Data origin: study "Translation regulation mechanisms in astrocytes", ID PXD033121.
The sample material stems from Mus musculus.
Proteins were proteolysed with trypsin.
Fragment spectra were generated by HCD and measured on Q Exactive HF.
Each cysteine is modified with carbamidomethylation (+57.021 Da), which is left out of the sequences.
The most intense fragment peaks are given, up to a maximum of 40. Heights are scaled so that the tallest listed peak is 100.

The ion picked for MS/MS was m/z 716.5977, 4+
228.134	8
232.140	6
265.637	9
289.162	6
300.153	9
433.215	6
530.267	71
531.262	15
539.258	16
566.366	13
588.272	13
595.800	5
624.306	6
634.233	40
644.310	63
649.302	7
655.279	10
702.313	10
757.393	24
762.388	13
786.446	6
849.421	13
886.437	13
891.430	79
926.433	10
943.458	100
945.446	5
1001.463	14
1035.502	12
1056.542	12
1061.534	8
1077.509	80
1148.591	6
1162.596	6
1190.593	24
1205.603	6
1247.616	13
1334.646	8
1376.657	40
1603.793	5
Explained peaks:
* 300.15 = internal GLE
* 649.30 = y5-H2O
* 762.39 = y6-H2O
* 849.42 = b8
* 926.43 = y7-NH3
* 943.46 = y7
* 1035.50 = b9
* 1148.59 = b10
* 1205.60 = b11
* 1376.66 = y24^2
Suggested sequence: Q(-17.03)RPGQGLEWIGYINPGNGYINYNEK (0.15); alternatively QRPGQ(-17.03)GLEWIGYINPGNGYINYNEK (0.15)
The peaks do not settle the modification site.